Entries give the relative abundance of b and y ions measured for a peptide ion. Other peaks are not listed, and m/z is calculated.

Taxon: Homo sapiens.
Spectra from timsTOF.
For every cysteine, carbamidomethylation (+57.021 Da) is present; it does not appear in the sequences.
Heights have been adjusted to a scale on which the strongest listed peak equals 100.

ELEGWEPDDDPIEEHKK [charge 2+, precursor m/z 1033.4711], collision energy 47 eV
275.208 (62) y2; 372.177 (91) b3; 412.267 (38) y3; 429.198 (47) b4
541.309 (49) y4; 615.277 (45) b5; 670.352 (28) y5; 744.320 (100) b6
880.489 (23) y7; 995.516 (54) y8; 1186.453 (22) b10; 1322.622 (18) y11

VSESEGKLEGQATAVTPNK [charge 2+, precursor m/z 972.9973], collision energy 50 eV
358.208 (100) y3; 459.256 (41) y4; 532.225 (70) b5; 629.362 (57) y6
801.446 (26) y8; 830.425 (66) b8; 959.468 (23) b9; 986.527 (50) y10
1016.490 (39) b10; 1115.569 (22) y11; 1228.653 (50) y12; 1316.633 (8) b13
1413.770 (57) y14

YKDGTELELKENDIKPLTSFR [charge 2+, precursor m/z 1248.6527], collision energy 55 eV
409.219 (89) y3; 623.351 (12) y5; 720.404 (71) y6; 848.499 (61) y7
961.583 (100) y8; 1177.610 (67) b10; 1447.790 (38) y12

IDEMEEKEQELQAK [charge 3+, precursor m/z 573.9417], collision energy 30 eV
346.208 (21) y3; 459.293 (33) y4; 551.791 (100) y9++; 588.335 (60) y5
681.832 (73) y11++; 716.394 (30) y6; 746.353 (33) y12++; 803.867 (58) y13++
845.436 (26) y7; 973.531 (48) y8; 1102.574 (17) y9

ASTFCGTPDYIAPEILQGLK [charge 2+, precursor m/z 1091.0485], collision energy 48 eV
260.124 (43) b3; 445.277 (14) y4; 558.361 (42) y5; 567.223 (100) b5
624.245 (51) b6; 671.445 (62) y6; 725.292 (42) b7; 897.540 (40) y8
937.372 (6) b9; 968.578 (72) y9; 1081.662 (55) y10; 1100.435 (25) b10
1213.519 (58) b11; 1244.725 (28) y11; 1284.557 (29) b12; 1456.805 (53) y13
1614.874 (15) y15

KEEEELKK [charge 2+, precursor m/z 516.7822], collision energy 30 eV
275.208 (49) y2; 387.187 (10) b3; 516.230 (100) b4; 517.334 (13) y4
645.273 (31) b5; 646.377 (35) y5; 758.357 (27) b6; 775.420 (91) y6
886.452 (6) b7; 904.462 (48) y7

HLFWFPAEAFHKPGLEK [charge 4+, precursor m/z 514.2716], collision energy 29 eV
251.150 (58) b2; 398.219 (100) b3; 446.261 (45) y4; 543.314 (93) y5
578.311 (49) y10++; 584.298 (32) b4; 613.830 (84) y11++; 662.356 (55) y12++
671.409 (59) y6; 731.366 (60) b5; 808.468 (76) y7; 955.536 (17) y8

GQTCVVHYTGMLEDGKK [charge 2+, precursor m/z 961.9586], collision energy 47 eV
332.229 (62) y3; 546.234 (93) b5; 576.299 (79) y5; 645.302 (70) b6
689.383 (64) y6; 782.361 (100) b7; 877.445 (89) y8; 1103.494 (16) b10
1141.556 (46) y10; 1234.534 (88) b11; 1278.615 (95) y11; 1377.683 (96) y12
1476.661 (16) b13

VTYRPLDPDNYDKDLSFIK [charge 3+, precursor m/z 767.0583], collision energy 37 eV
423.229 (59) b7++; 425.755 (90) y7++; 494.297 (62) y4; 520.288 (94) b4
564.800 (81) y9++; 621.822 (81) y10++; 679.335 (88) y11++; 722.408 (62) y6
727.862 (76) y12++; 730.425 (44) b6; 845.452 (51) b7; 850.503 (100) y7
965.530 (26) y8; 968.494 (64) y16++; 1057.531 (77) b9; 1128.594 (47) y9
1171.574 (69) b10; 1334.638 (21) b11

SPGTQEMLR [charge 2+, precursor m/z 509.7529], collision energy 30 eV
242.114 (64) b3; 419.243 (28) y3; 548.286 (29) y4; 676.345 (60) y5
777.392 (53) y6; 834.414 (100) y7; 931.467 (19) y8

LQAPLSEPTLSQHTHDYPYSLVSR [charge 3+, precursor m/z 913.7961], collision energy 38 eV
242.150 (56) b2; 313.187 (45) b3; 410.240 (60) b4; 523.324 (54) b5
610.356 (23) b6; 739.398 (30) b7; 801.887 (54) y13++; 821.452 (23) y7
1000.995 (41) y17++; 1065.516 (41) y18++; 1099.542 (33) y9; 1109.032 (49) y19++
1165.574 (38) y20++; 1214.101 (100) y21++; 1249.619 (21) y22++

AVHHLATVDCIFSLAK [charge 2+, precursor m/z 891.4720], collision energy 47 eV
418.266 (94) y4; 445.231 (77) b4; 558.315 (89) b5; 565.334 (30) y5
629.352 (95) b6; 730.399 (45) b7; 829.468 (53) b8; 944.495 (80) b9
953.476 (77) y8; 1217.609 (66) b11; 1224.629 (100) y11; 1337.713 (37) y12